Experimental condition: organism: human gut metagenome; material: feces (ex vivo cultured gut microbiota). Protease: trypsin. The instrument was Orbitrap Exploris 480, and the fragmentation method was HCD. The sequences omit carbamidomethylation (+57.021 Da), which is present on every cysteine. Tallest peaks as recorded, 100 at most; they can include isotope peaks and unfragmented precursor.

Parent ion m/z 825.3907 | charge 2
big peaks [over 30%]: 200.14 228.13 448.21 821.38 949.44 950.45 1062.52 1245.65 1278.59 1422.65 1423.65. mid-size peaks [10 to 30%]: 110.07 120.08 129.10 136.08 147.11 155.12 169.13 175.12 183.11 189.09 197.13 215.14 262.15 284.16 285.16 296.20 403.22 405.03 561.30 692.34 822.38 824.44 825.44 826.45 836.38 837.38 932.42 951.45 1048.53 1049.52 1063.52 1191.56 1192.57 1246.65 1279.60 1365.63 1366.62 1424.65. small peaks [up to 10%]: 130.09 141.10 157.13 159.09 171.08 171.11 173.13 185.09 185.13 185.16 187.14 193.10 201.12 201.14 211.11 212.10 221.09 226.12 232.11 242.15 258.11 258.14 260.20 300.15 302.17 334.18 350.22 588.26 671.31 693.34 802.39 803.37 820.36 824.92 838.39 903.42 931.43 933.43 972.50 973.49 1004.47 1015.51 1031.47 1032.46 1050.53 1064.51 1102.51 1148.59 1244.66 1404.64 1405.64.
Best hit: NLGSSEIQEMIGESR, probability 0.99
Modifications: none
Precursor error: -3.5 ppm
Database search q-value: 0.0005
Precursor neutral mass: 1648.767 Da
Residues whose order the peaks leave open: N1-L2, G12-E13
Fragment annotation:
171.11	int. LG
175.12	y1
200.14	a2
201.14	a2 isotope
211.11	b2-NH3
228.13	b2
242.15	int. IQ
258.11	int. QE
258.14	int. LGS
262.15	y2
285.16	b3
300.15	int. IGE
448.21	y4
561.30	y5
588.26	b6
692.34	y6
693.34	y6 isotope
803.37	y7-H2O
821.38	y7
822.38	y7 isotope
931.43	y8-H2O
932.42	y8-NH3
933.43	y8-NH3 isotope
949.44	y8
950.45	y8 isotope
951.45	y8 2nd isotope
1062.52	y9
1063.52	y9 isotope
1191.56	y10
1192.57	y10 isotope
1278.59	y11
1279.60	y11 isotope
1365.63	y12
1404.64	y13-H2O
1405.64	y13-H2O isotope
1422.65	y13
1423.65	y13 isotope
1424.65	y13 2nd isotope